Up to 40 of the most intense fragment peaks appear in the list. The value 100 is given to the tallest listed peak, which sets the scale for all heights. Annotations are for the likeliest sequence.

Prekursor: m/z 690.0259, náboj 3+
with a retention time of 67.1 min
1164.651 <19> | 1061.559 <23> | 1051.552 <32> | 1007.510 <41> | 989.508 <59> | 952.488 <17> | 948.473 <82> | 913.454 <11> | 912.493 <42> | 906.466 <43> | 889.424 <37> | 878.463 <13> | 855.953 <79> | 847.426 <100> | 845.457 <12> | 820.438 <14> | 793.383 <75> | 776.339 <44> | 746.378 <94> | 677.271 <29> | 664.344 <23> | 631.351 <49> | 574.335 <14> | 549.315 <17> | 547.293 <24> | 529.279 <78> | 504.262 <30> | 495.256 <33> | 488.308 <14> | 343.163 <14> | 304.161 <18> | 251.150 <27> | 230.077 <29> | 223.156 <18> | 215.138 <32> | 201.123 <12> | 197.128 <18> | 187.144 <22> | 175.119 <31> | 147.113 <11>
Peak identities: 175.119 = y1 +R; 574.335 = y5; 631.351 = y6 +G; 746.378 = y7 +N(deam); 847.426 = y8 +T; 948.473 = y9 +T; 1061.559 = y10 +L; 251.150 = b2 +HL; 549.315 = b6; 664.344 = b7 +D; 793.383 = b8 +E; 906.466 = b9 +L; 1007.510 = b10 +T; 504.262 = b10^2; 989.508 = b10-18; 495.256 = b10-18^2; 223.156 = a2; 187.144 = int. LT-28; 197.128 = int. LT-18; 215.138 = int. LT
Best match: HLGAGLDELTLTTN(deam)GSQLAR
Probability correct: 99%
Molecular formula: C87H146N26O32
Precursor mass error: -1.8 ppm
Backbone bonds with an ion: 12 of 19
Protein match: GTP 3',8-cyclase (moaA, A1B4A2)
Measured neutral mass: 2067.056 Da

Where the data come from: The sample comes from Paracoccus denitrificans SD1. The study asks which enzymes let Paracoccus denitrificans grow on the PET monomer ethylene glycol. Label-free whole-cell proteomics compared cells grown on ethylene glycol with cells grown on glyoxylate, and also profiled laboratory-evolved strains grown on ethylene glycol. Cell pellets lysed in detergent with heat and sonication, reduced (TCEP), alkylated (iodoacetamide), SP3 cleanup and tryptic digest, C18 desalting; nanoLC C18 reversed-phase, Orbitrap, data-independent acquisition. The sample: material: cells. The digest was prepared with trypsin. Instrument used: Orbitrap Exploris 480. Fragmentation used: HCD.